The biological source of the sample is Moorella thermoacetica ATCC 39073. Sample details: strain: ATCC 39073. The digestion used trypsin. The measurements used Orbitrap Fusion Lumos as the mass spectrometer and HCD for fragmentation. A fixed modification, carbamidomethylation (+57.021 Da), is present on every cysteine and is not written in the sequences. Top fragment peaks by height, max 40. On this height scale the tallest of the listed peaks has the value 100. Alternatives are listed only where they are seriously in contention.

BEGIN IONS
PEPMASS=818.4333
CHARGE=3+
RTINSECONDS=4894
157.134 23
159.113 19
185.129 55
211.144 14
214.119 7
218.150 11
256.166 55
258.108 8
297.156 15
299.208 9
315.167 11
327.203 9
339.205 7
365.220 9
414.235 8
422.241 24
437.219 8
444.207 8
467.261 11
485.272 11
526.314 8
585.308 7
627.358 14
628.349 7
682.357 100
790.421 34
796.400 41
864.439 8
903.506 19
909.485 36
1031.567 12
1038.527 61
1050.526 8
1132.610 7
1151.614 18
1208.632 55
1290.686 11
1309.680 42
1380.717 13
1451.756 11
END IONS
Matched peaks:
526.314	y4
627.358	y5 +T
790.421	y6 +Y
903.506	y7 +I
1031.567	y8 +Q
1132.610	y9 +T
1290.686	y11 +GT
315.167	b3 +SVQ
444.207	b4 +E
1050.526	b10
297.156	b3-H2O
159.113	a2
Proposed peptide: SVQELLGHADIGTTQIYTHLTR (90%)
Calculated mass: 2452.2710 Da; Precursor error: +2.9 ppm; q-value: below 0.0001
Probable second peptide in the scan: IAAATGIELNPYGFAK, charge 2, m/z 818.44; its peaks: b2 185.129, y2 218.150, b3 256.166, b4 327.203, y3 365.220, y4 422.241, b6 485.272, y5 585.308, y6 682.357, y7 796.400, y8 909.485, y9 1038.527, y10 1151.614, y11 1208.632, y12 1309.680, y13 1380.717, y14 1451.756